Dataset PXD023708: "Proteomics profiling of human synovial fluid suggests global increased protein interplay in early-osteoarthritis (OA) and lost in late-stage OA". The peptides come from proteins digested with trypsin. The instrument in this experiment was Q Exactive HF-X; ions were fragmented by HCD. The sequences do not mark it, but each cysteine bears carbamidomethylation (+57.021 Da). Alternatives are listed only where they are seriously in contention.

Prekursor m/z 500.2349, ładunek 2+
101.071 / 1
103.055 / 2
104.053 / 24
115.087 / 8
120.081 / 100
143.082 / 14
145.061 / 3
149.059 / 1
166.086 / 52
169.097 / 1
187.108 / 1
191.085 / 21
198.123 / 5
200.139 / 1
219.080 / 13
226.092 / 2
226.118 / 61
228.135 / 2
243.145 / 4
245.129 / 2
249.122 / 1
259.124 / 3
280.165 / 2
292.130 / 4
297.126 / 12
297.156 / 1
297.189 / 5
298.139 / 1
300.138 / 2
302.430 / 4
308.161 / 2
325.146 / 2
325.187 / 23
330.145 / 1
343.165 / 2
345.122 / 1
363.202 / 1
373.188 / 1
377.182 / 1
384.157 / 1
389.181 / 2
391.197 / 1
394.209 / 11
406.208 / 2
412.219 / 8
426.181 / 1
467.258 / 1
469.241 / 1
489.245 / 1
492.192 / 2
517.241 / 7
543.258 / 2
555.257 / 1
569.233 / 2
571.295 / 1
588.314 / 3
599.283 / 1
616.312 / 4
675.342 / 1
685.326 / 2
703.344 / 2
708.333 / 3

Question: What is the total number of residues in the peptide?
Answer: Residue count: 9.

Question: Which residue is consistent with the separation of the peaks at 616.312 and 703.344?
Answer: The gap equals 87.032 and corresponds to serine (S), which has a residue mass of 87.032.

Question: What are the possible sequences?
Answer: SGFPQVSMF
Match confidence: near certain

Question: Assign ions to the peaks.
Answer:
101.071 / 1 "Imm-Q"
103.055 / 2 "?"
104.053 / 24 "Imm-M"
115.087 / 8 "?"
120.081 / 100 "Imm-F"
143.082 / 14 "?"
145.061 / 3 "b2"
149.059 / 1 "?"
166.086 / 52 "y1"
169.097 / 1 "VS-18 internal"
187.108 / 1 "VS internal"
191.085 / 21 "SM-28 internal"
198.123 / 5 "PQ-28 internal"
200.139 / 1 "QV-28 internal"
219.080 / 13 "SM internal"
226.092 / 2 "?"
226.118 / 61 "PQ internal"
228.135 / 2 "QV internal"
243.145 / 4 "?"
245.129 / 2 "FP internal"
249.122 / 1 "?"
259.124 / 3 "?"
280.165 / 2 "?"
292.130 / 4 "b3"
297.126 / 12 "y2"
297.156 / 1 "?"
297.189 / 5 "?"
298.139 / 1 "?"
300.138 / 2 "?"
302.430 / 4 "?"
308.161 / 2 "?"
325.146 / 2 "?"
325.187 / 23 "PQV internal"
330.145 / 1 "?"
343.165 / 2 "?"
345.122 / 1 "?"
363.202 / 1 "?"
373.188 / 1 "FPQ internal"
377.182 / 1 "?"
384.157 / 1 "y3"
389.181 / 2 "b4"
391.197 / 1 "?"
394.209 / 11 "?"
406.208 / 2 "?"
412.219 / 8 "PQVS internal"
426.181 / 1 "?"
467.258 / 1 "?"
469.241 / 1 "?"
489.245 / 1 "a5"
492.192 / 2 "?"
517.241 / 7 "b5"
543.258 / 2 "PQVSM internal"
555.257 / 1 "?"
569.233 / 2 "?"
571.295 / 1 "?"
588.314 / 3 "a6"
599.283 / 1 "b6-17"
616.312 / 4 "b6"
675.342 / 1 "a7"
685.326 / 2 "b7-18"
703.344 / 2 "b7"
708.333 / 3 "y6"